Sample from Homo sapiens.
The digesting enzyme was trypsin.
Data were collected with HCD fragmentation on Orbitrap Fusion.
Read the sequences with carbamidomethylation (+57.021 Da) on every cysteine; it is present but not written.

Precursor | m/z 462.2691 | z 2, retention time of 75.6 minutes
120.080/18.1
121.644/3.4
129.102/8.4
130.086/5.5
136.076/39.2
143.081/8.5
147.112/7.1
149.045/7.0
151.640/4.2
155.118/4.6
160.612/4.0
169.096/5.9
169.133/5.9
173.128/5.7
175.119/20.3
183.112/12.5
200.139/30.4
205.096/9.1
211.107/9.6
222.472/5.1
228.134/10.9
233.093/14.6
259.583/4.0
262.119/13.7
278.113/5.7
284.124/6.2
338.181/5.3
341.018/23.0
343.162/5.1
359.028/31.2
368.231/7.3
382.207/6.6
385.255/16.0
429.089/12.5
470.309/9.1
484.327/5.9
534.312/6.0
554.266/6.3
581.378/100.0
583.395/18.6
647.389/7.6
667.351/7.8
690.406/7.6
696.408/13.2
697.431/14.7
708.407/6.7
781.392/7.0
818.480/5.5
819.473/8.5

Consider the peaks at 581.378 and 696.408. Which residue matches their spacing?
Spacing 115.030 -> aspartate (D), residue mass 115.027.

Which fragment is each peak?
175.119 -> y1 +R; 385.255 -> y3 +PL; 484.327 -> y4 +V; 581.378 -> y5 +P; 696.408 -> y6 +D; 228.134 -> b2 +NL; 343.162 -> b3 +D; 368.231 -> y3-NH3; 211.107 -> b2-NH3; 200.139 -> a2

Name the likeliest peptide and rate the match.
NLDPVPLR
Estimated probability: 99%

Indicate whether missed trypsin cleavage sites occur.
None were missed.

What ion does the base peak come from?
Peak at m/z 581.378, assigned y5: the last 5 residues (PVPLR), charge 1+.

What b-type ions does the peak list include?
b2 and b3.